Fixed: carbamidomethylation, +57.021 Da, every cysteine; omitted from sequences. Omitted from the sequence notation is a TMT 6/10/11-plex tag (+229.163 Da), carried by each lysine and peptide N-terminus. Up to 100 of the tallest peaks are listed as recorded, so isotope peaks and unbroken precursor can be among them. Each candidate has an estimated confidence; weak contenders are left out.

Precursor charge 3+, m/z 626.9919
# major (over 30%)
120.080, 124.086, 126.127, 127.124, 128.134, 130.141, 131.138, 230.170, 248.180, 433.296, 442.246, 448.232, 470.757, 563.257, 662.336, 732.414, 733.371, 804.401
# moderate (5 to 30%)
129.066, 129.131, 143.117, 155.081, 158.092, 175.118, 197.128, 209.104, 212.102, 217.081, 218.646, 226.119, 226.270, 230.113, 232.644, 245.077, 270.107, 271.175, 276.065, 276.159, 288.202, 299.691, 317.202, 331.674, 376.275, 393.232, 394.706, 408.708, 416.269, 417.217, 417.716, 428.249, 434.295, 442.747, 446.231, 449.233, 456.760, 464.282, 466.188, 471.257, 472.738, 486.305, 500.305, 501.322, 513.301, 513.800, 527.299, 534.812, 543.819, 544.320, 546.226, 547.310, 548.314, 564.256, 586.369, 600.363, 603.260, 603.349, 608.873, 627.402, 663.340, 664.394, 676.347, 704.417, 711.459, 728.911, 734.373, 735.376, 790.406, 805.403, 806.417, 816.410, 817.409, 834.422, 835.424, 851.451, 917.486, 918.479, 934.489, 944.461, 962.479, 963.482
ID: SVMDATQIAGLN[Deamidated]CLR 99%
Modifications: deamidation on N12
Calculated mass: 1877.9542 Da
Protein: Heat shock 70 kDa protein 4 (HSPA4, P34932)
Species: Homo sapiens
Residues whose order the peaks leave open: A9-G10
Fragment ions: tag reporter at 126.13 | tag reporter at 127.12 | tag reporter at 128.13 | tag reporter at 129.13 | tag reporter at 130.14 | tag reporter at 131.14 | y1-NH3 at 158.09 | y1 at 175.12 | tag ion at 230.17 | y2-NH3 at 271.18 | y2 at 288.20 | b1 at 317.20 | b2 at 416.27 | y3 at 448.23 | y3 isotope at 449.23 | b3 at 547.31 | b3 isotope at 548.31 | y4 at 563.26 | y4 isotope at 564.26 | b4 at 662.34 | b4 isotope at 663.34 | y5 at 676.35 | b5 at 733.37 | b5 isotope at 734.37 | b5 2nd isotope at 735.38 | y7 at 804.40 | y7 isotope at 805.40 | b6-H2O at 816.41 | b6-H2O isotope at 817.41 | b6 at 834.42 | b6 isotope at 835.42 | y8 at 917.49 | a7 at 934.49 | b7-H2O at 944.46 | b7 at 962.48 | b7 isotope at 963.48

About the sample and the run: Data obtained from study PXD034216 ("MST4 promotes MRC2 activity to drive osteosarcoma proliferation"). Sample: Homo sapiens. Proteins were cut into peptides with trypsin. Acquisition: HCD on Orbitrap Fusion.